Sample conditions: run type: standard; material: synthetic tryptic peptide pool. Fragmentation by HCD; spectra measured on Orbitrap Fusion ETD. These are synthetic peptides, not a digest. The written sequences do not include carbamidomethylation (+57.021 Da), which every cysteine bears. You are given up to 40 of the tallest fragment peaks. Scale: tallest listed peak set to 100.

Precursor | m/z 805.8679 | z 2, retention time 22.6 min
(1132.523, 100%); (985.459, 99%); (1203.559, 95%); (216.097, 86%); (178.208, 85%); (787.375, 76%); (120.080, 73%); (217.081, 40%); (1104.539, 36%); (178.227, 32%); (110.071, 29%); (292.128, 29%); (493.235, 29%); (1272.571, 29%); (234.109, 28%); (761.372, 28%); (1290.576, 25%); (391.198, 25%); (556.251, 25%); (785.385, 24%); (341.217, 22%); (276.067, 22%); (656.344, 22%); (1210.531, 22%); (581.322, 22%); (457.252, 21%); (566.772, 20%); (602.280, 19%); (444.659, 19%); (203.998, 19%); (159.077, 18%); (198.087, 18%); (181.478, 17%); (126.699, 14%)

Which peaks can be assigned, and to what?
y(2) (234.109); b(5) (656.344); b(6) (785.385); b(8) (985.459); b(8) 2+ (493.235); b(9) (1132.523); b(9) 2+ (566.772); b(10) (1203.559); b(10) 2+ (602.280); b(11) (1290.576); y(2)-H2O (216.097); y(2)-NH3 (217.081); b(11)-H2O (1272.571); a(9) (1104.539); internal AS (159.077); imm(F) (120.080)

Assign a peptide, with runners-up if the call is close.
LQREEEEAFASSQS - near certain